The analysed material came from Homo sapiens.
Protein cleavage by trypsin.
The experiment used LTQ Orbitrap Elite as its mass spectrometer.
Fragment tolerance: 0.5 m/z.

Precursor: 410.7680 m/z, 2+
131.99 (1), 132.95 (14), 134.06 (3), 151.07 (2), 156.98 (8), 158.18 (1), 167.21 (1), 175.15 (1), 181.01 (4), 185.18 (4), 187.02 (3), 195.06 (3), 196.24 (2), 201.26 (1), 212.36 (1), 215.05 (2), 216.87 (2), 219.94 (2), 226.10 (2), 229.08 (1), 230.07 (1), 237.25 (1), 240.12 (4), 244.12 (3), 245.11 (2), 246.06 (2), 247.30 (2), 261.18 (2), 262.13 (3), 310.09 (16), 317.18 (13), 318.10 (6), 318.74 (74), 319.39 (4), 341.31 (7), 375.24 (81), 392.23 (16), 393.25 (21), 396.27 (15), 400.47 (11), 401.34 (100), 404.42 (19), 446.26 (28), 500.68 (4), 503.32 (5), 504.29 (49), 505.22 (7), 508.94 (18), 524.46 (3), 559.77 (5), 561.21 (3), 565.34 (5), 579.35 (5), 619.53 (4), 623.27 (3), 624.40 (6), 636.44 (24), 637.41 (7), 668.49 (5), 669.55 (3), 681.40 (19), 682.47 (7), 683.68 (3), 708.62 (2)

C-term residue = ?
Residue: arginine (R).

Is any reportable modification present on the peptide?
Yes, this peptide carries a SILAC label on K3 and a heavy SILAC label on R7.

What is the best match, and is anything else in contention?
* ALK(+4.03)EPPR(+6.02) [highly likely]

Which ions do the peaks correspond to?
{"y3": 375.24, "y4": 504.29, "y5": 636.44, "y5 2+": 318.74, "b2": 185.18, "b3": 317.18, "b4": 446.26, "y2-NH3": 261.18, "parent-H2O 2+": 401.34, "y4 isotope": 505.22, "y5 isotope": 637.41}

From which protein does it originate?
Large ribosomal subunit protein uL11 (RPL12, P30050), residues 84 to 90.

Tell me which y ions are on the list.
y3, y4 and y5.

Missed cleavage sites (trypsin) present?
None were missed.